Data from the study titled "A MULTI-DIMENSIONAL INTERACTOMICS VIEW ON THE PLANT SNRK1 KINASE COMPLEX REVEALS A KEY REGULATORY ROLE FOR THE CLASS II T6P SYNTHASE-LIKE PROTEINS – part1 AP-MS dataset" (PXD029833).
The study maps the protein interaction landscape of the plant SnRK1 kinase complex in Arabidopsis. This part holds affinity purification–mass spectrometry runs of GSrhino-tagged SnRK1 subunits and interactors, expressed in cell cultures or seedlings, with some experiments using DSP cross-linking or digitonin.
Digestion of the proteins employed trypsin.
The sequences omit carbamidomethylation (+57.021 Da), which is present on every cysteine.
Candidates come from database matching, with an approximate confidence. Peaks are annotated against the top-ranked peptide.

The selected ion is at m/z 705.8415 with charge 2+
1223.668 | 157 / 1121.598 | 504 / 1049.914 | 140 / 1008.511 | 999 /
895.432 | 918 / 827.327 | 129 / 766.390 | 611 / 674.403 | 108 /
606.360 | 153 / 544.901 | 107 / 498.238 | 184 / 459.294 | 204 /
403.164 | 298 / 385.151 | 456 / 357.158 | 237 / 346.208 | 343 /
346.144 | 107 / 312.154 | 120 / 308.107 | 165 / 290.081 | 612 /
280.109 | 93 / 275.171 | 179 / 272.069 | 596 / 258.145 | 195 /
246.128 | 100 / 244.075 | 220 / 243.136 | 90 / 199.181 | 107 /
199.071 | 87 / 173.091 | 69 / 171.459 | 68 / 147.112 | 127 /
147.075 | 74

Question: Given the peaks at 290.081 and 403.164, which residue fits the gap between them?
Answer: Difference 113.083, in line with leucine or isoleucine (L/I) (residue mass 113.084).

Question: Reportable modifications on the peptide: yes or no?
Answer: Modifications to report: none.

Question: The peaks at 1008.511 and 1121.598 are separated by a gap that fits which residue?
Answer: The gap equals 113.087 and corresponds to leucine or isoleucine (L/I), which has a residue mass of 113.084.

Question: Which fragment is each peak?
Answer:
- y8+, 1008.511
- y7+, 895.432
- b2+, 290.081
- y6+, 766.390
- b2-H2O+, 272.069
- y9+, 1121.598
- b3-H2O+, 385.151
- y3+, 346.208
- b3+, 403.164
- y4+, 459.294
- y2-NH3+, 258.145
- b4-H2O+, 498.238
- y2+, 275.171
- internal CF, 308.107
- y5+, 606.360
- y1+, 147.112
- internal CF-CO, 280.109

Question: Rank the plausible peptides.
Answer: {"ECILECFLAQK": "99%"}

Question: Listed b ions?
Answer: b2 and b3.

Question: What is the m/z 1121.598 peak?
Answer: That peak, m/z 1121.598, is y9+: the last 9 residues (ILECFLAQK), charge 1+.

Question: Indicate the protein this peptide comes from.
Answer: E3 ubiquitin-protein ligase CSU1 (CSU1, Q9SY88), residues 65 to 75 (shared; other genes: 2).